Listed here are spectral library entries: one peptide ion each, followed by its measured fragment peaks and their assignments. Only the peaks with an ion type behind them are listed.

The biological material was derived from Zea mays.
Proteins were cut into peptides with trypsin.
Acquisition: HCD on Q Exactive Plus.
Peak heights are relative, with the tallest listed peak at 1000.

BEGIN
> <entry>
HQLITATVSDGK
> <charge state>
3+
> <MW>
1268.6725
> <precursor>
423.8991
1) (101.072,128) immonium Q
2) (110.072,769) immonium H
3) (129.103,1000) y1-18
4) (130.087,195) y1-17
5) (147.113,315) y1
6) (173.129,340) internal-TV-28
7) (201.124,181) internal-TV
8) (204.135,781) y2
9) (266.125,599) b2
10) (319.163,256) y3
11) (361.199,470) b3-18
12) (379.210,714) b3
13) (406.195,906) y4
14) (492.295,356) b4
15) (505.264,351) y5
16) (575.331,363) b5-18
17) (593.337,134) b5
18) (606.311,342) y6
19) (677.351,232) y7
END
Probability correct: 99%

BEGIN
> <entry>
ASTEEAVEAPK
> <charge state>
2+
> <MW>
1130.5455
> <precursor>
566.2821
1) (102.056,244) immonium E
2) (129.103,1000) y1-18
3) (130.087,249) y1-17
4) (131.082,256) a2
5) (147.113,473) y1
6) (159.077,233) b2
7) (203.103,313) internal-TE-28
8) (213.087,250) internal-TE-18
9) (226.156,388) y2-18
10) (231.099,295) internal-TE
11) (242.114,261) b3-18
12) (244.167,869) y2
13) (300.156,112) internal-EAV
14) (315.204,451) y3
15) (444.249,273) y4
16) (478.243,148) y9-18^2
17) (543.317,266) y5
18) (557.278,154) p-18^2
19) (614.353,573) y6
20) (743.397,709) y7
21) (872.440,433) y8
22) (973.487,169) y9
END
Probability correct: 99%